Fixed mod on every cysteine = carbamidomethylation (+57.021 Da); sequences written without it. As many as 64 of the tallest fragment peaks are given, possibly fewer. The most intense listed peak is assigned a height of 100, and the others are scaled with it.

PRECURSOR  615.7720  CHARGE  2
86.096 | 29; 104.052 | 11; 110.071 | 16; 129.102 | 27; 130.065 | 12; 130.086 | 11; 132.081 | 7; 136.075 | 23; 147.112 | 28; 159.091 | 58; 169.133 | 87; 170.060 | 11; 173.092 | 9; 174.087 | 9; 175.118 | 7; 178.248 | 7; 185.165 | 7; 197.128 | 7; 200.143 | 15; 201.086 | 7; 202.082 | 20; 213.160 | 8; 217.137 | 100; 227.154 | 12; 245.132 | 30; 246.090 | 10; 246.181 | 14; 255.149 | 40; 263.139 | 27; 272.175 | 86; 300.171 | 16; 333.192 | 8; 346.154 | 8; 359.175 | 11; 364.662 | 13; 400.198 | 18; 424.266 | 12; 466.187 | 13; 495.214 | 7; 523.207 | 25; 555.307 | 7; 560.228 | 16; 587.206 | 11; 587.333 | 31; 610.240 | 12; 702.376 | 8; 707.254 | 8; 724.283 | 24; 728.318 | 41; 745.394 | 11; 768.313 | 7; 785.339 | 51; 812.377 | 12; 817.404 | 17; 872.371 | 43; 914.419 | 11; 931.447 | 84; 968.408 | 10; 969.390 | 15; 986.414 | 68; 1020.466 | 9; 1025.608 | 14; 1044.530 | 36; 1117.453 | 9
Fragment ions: 263.139 y2+ +PF, 400.198 y3+ +H, 560.228 y4+ +C, 728.318 y6+ +PA, 364.662 y6++, 785.339 y7+ +G, 872.371 y8+ +S, 986.414 y9+ +N, 1117.453 y10+ +M, 245.132 b2+ +LM, 359.175 b3+ +N, 968.408 b9+, 969.390 y9-NH3+, 217.137 a2+, 466.187 int PACH, 86.096 imm. L/I, 104.052 imm. M, 110.071 imm. H
Interpretation: LMNSGPACHPF
Probability: 99%
Chemical formula: C53H79N15O15S2; Theoretical neutral mass: 1229.5321 Da; Precursor mass error: -2.2 ppm; Explained intensity: 37%; Cleavages seen: 8 of 10; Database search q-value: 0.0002; Cleavage: one end was not made by the enzyme

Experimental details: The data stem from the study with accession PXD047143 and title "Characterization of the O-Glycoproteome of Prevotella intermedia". The sample originates from Prevotella intermedia ATCC 25611 = DSM 20706. Enzyme used for proteolysis: trypsin. Measured on Orbitrap Fusion Lumos.